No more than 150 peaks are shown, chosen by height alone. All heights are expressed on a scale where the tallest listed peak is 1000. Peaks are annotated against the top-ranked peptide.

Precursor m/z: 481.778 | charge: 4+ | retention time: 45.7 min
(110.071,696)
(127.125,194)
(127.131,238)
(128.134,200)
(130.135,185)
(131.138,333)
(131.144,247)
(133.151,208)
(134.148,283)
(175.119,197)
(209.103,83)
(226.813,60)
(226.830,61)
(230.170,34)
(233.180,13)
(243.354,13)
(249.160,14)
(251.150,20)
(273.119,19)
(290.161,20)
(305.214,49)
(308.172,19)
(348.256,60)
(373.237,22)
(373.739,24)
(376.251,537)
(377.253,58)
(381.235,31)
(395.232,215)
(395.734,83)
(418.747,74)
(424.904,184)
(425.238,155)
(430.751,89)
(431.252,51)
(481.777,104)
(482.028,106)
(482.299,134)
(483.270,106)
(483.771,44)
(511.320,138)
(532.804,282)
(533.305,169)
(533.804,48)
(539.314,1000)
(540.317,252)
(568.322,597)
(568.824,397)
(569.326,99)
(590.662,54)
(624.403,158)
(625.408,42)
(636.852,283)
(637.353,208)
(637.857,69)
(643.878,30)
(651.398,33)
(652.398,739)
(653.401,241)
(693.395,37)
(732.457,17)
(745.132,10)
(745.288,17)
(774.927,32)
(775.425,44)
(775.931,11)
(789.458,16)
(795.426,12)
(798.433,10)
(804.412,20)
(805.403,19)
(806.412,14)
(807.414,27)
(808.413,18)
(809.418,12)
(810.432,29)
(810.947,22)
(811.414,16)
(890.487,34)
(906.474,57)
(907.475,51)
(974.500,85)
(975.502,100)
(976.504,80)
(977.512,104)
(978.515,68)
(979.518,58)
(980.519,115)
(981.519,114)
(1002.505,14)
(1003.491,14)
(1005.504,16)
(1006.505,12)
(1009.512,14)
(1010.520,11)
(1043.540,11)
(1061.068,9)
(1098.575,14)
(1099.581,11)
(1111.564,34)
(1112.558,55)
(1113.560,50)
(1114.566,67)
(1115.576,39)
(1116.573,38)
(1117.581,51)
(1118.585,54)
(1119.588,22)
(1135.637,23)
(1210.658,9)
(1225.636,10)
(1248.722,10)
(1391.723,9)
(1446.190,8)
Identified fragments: y1 +R 175.119, y4²⁺ +K[+304.2071]ND 418.747, y6²⁺ +VE 532.804, y7 +A 1135.637, y7²⁺ 568.322, y8²⁺ +H 636.852, y8³⁺ 424.904, y9²⁺ +I 693.395, y10²⁺ +Y 774.927, b1 +[+304.2071]-A 376.251, b2 +Y 539.314, b3 +I 652.398, b4 +H 789.458, b4²⁺ 395.232, b5²⁺ +A 430.751, y2-NH3 273.119, a1 348.256, a2 511.320, a3 624.403, parent⁴⁺ 481.777, int. HA 209.103, int. IH 251.150, int. HAV 308.172, int. AVEK[+304.2071] 732.457, immonium H 110.071, tag ion 305.214, reporter 127.125, reporter 127.131, reporter 128.134, reporter 130.135, reporter 131.138, reporter 131.144, reporter 133.151, reporter 134.148, b1 isotope 377.253, b4²⁺ isotope 395.734, y8³⁺ isotope 425.238, b5²⁺ isotope 431.252, parent⁴⁺ isotope 482.028, y6²⁺ isotope 533.305, y6²⁺ 2nd isotope 533.804, b2 isotope 540.317, y7²⁺ isotope 568.824, y7²⁺ 2nd isotope 569.326, a3 isotope 625.408, y8²⁺ isotope 637.353, y8²⁺ 2nd isotope 637.857, b3 isotope 653.401, y10²⁺ isotope 775.425, y10²⁺ 2nd isotope 775.931
What it could be:
#1 [+304.2071]-AYIHAVEK[+304.2071]NDR | firm
Molecular formula: C73[13C]14H140N20[15N]4O24 | Calculated mass: 1923.0823 Da | Cleavages seen: 7 of 10 | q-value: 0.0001 | Protein's organism: Bdellovibrio bacteriovorus | Neutral mass: 1923.083 Da

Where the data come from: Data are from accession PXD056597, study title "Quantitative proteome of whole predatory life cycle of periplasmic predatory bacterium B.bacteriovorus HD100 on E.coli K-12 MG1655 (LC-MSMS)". The sample under study is from Bdellovibrio bacteriovorus HD100. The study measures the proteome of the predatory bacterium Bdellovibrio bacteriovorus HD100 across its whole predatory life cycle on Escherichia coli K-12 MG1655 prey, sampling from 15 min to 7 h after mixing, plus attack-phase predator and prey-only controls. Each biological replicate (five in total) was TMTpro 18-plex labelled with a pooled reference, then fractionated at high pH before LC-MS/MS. Recorded for this sample: strain: HD100 and K-12 MG1655; material: cell pellet; genotype: wild type; medium: Ca/HEPES buffer. Digestion: trypsin. The data come from Orbitrap Fusion Lumos.